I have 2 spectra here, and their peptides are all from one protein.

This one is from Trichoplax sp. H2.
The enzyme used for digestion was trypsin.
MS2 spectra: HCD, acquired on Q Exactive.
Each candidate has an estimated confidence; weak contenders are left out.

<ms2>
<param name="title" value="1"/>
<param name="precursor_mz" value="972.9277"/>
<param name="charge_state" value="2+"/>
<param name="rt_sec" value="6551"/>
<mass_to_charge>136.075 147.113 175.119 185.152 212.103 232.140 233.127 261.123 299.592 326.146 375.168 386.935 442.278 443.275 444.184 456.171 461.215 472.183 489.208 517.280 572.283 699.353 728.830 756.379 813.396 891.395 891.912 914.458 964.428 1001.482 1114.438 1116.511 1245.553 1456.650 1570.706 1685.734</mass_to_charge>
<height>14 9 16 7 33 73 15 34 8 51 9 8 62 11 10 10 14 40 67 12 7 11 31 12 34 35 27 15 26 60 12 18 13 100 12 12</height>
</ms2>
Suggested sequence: YPNNPNEDSTGGPC(cam)PIGR
Estimated probability: 99%
Annotated peaks: {"136.075": "immonium Y", "175.119": "y1", "212.103": "internal-PN", "232.140": "y2", "233.127": "a2", "261.123": "b2", "326.146": "internal-PNN", "375.168": "b3", "442.278": "y4", "456.171": "internal-PNED", "461.215": "a4", "472.183": "b4-NH3", "489.208": "b4", "699.353": "y6", "728.830": "y14^2+", "756.379": "y7", "813.396": "y8", "891.395": "y17^2+", "914.458": "y9", "964.428": "prec-NH3^2+", "1001.482": "y10", "1114.438": "b10-H2O", "1116.511": "y11", "1245.553": "y12", "1456.650": "y14", "1570.706": "y15"}

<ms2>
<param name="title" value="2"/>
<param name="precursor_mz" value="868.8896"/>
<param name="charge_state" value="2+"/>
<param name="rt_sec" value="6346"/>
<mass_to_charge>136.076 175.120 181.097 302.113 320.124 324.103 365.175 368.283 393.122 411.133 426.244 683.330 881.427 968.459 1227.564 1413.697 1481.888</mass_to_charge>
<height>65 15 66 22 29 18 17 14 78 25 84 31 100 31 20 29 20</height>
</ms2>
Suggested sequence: YC(cam)SVGTTSPTPC(cam)PPGR
Estimated probability: 99%
Annotated peaks: {"136.076": "immonium Y", "175.120": "y1", "324.103": "b2", "393.122": "b3-H2O", "411.133": "b3", "426.244": "y4", "683.330": "y6", "881.427": "y8", "968.459": "y9", "1227.564": "y12", "1413.697": "y14"}

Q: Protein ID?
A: Uncharacterized protein (TRIADDRAFT_55968, B3RTL5, Trichoplax adhaerens).